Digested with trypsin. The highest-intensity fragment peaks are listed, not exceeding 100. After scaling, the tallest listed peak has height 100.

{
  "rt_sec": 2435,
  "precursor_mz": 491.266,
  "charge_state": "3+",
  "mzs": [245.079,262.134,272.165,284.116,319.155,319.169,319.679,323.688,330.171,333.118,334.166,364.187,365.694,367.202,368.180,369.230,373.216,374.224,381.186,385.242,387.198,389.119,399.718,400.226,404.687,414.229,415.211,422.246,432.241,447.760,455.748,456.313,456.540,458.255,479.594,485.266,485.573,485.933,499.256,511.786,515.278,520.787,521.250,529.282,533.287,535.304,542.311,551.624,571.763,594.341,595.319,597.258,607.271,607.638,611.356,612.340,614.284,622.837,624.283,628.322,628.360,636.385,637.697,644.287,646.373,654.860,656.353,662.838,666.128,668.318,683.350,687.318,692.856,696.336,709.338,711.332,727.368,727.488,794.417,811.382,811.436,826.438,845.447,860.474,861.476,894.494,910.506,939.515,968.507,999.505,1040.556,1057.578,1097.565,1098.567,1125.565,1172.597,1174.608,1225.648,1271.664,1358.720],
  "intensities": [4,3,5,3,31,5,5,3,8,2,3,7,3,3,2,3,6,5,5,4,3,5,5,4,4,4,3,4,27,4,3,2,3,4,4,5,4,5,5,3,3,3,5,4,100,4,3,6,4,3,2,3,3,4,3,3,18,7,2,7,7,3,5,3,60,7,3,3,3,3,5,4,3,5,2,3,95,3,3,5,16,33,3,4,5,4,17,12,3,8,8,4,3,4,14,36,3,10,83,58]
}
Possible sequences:
  INRVEDVLTLGDK (90%)
Mods: none | Chemical formula: C63H110N18O22 | Share of listed intensity explained: 53% | Cleavages seen: 9 of 12 | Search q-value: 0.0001 | Measured neutral mass: 1470.776 Da | Residues the ladder does not order: R3-E5, D12-K13
Identified fragments:
y2 262.134
y3 319.155
y6++ 323.688
b6++ 364.187
b3-NH3 367.202
y7++ 373.216
int(LTLG) 385.242
y4-H2O 414.229
y4-NH3 415.211
y4 432.241
p-H2O+++ 485.266
int(NRVE) 499.256
b9-H2O++ 511.786
y5-H2O 515.278
b9++ 520.787
y5 533.287
b5-H2O 594.341
b5-NH3 595.319
b5 612.340
y11++ 622.837
y6-H2O 628.360
y6 646.373
b6 727.368
b7 826.438
y8 860.474
b8 939.515
b9 1040.556
y12 1358.720
Probably mixed in: SIVDFVKDHGNIK, charge 3, m/z 491.26; its peaks: y7 811.436, y8 910.506, y10 1172.597, y11 1271.664